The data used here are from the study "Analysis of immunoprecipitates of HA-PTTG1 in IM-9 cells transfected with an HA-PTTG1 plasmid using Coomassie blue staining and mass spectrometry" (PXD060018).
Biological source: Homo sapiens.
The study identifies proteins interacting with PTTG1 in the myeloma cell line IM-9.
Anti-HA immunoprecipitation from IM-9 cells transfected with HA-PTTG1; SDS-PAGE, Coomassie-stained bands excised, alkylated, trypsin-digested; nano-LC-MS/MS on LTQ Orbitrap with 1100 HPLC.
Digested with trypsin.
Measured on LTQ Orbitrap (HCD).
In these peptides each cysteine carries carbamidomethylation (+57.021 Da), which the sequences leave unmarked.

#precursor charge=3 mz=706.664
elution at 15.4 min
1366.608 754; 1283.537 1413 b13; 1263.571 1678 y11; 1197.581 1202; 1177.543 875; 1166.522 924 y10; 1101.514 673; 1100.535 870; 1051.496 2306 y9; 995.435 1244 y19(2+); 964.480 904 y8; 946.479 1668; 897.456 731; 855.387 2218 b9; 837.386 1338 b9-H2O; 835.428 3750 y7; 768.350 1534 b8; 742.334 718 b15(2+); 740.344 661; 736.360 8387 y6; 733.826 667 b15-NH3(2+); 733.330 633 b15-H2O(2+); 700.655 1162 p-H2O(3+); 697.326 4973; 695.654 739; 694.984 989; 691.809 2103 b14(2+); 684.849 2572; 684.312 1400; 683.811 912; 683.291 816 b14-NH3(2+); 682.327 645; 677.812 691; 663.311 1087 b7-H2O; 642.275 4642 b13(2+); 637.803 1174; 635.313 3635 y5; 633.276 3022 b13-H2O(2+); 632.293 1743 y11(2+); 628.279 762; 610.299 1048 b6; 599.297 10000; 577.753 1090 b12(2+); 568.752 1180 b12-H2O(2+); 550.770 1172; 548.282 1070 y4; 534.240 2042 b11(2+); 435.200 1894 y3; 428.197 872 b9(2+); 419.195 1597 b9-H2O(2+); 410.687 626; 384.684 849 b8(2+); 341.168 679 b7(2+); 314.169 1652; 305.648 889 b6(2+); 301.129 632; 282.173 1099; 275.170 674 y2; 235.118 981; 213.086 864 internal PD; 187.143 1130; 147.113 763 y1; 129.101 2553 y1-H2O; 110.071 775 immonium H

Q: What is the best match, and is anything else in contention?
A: {"KSEAGHASSPDSEVTSLCQK": "very high, 99%"}

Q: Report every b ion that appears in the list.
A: b6, b7, b8, b9, b11, b12, b13, b14 and b15.